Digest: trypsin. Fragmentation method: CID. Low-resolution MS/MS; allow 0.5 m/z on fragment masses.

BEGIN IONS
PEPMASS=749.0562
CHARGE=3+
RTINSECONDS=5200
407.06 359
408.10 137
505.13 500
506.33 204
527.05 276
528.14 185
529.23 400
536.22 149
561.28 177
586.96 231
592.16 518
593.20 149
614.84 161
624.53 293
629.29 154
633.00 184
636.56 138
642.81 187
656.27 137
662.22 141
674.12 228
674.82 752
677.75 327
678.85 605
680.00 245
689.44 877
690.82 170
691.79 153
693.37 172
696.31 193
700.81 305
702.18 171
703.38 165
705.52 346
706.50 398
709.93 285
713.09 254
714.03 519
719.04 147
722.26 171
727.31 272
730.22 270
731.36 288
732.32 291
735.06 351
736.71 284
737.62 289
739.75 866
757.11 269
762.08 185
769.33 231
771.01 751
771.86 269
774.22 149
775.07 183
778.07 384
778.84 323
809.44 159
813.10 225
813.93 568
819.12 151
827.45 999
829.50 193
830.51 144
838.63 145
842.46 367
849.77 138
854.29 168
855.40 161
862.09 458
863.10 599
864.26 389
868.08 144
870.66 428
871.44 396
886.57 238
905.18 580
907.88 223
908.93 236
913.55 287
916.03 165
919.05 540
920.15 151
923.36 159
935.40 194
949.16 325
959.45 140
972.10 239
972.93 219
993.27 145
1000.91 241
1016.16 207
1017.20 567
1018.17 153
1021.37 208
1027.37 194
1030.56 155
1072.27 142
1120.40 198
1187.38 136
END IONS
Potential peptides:
#1 VPLILGSPEDVQEYLSCVQR (confidence 90%)
Mods: none | Precursor mass error: +0.3 ppm | Precursor neutral mass: 2244.147 Da | Order not shown by the fragments: V1-L5, G6-P8, E9-D10, Q12-E13, C17-V18, Q19-R20
Peak annotations:
- y4, 505.13
- b5, 536.22
- y5, 592.16
- b13²⁺, 689.44
- y6, 705.52
- y12²⁺, 735.06
- b14²⁺, 771.01
- b16-H2O²⁺, 862.09
- b18²⁺, 972.10
- b10, 1021.37
- b11, 1120.40